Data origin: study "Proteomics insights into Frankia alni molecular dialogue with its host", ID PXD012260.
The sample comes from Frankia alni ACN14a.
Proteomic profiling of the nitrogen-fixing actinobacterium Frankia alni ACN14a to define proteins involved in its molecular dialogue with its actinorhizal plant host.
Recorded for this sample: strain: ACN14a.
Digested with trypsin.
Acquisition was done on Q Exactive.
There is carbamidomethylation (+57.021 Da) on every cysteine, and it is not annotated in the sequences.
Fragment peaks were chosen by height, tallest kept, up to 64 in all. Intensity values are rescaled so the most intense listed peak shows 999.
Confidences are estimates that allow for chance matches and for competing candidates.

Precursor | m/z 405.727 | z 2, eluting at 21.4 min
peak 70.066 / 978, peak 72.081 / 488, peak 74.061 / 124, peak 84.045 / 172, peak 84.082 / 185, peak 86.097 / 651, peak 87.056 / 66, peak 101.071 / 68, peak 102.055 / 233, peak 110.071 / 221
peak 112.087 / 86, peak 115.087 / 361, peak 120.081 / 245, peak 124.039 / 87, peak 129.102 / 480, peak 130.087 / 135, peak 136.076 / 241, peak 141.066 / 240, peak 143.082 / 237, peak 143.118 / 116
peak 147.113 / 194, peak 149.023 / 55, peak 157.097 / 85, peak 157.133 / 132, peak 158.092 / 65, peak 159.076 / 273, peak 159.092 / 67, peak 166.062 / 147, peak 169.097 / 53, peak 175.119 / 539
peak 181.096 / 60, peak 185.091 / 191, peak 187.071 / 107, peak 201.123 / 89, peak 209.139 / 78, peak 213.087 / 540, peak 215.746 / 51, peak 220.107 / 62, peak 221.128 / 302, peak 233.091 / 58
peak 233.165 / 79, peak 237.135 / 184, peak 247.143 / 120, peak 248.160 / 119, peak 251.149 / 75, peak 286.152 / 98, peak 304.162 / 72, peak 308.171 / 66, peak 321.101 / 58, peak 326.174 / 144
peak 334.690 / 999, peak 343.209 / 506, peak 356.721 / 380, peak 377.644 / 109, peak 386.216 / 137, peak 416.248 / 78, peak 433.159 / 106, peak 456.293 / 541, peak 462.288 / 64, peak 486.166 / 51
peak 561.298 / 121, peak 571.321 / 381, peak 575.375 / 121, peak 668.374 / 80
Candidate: AAPDLPAR (prob. 99%)
Formula: C35H59N11O11 | Calculated mass: 809.4396 Da | Bonds covered: 5 of 7 | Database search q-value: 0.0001 | Protein: ABC transporter ATP-binding protein (FRAAL2212, Q0RNM5) | Residues: 76-83 | Species: Frankia alni | Neutral mass: 809.439 Da | Residues whose order the peaks leave open: P6-A7
What each peak is:
peak 70.066 / 978 = imm(P), peak 72.081 / 488 = ?, peak 74.061 / 124 = ?, peak 84.045 / 172 = ?, peak 84.082 / 185 = ?, peak 86.097 / 651 = imm(L/I), peak 87.056 / 66 = ?, peak 101.071 / 68 = ?, peak 102.055 / 233 = ?, peak 110.071 / 221 = ?
peak 112.087 / 86 = imm(R-NH3), peak 115.087 / 361 = a2, peak 120.081 / 245 = ?, peak 124.039 / 87 = ?, peak 129.102 / 480 = ?, peak 130.087 / 135 = ?, peak 136.076 / 241 = ?, peak 141.066 / 240 = ?, peak 143.082 / 237 = b2, peak 143.118 / 116 = ?
peak 147.113 / 194 = ?, peak 149.023 / 55 = ?, peak 157.097 / 85 = ?, peak 157.133 / 132 = ?, peak 158.092 / 65 = y1-NH3, peak 159.076 / 273 = ?, peak 159.092 / 67 = ?, peak 166.062 / 147 = ?, peak 169.097 / 53 = internal AP, peak 175.119 / 539 = y1
peak 181.096 / 60 = ?, peak 185.091 / 191 = internal PD-CO, peak 187.071 / 107 = ?, peak 201.123 / 89 = ?, peak 209.139 / 78 = ?, peak 213.087 / 540 = internal PD, peak 215.746 / 51 = ?, peak 220.107 / 62 = ?, peak 221.128 / 302 = ?, peak 233.091 / 58 = ?
peak 233.165 / 79 = ?, peak 237.135 / 184 = ?, peak 247.143 / 120 = ?, peak 248.160 / 119 = ?, peak 251.149 / 75 = ?, peak 286.152 / 98 = ?, peak 304.162 / 72 = ?, peak 308.171 / 66 = ?, peak 321.101 / 58 = ?, peak 326.174 / 144 = y6-NH3++
peak 334.690 / 999 = y6++, peak 343.209 / 506 = y3, peak 356.721 / 380 = ?, peak 377.644 / 109 = ?, peak 386.216 / 137 = ?, peak 416.248 / 78 = ?, peak 433.159 / 106 = ?, peak 456.293 / 541 = y4, peak 462.288 / 64 = ?, peak 486.166 / 51 = ?
peak 561.298 / 121 = ?, peak 571.321 / 381 = y5, peak 575.375 / 121 = ?, peak 668.374 / 80 = y6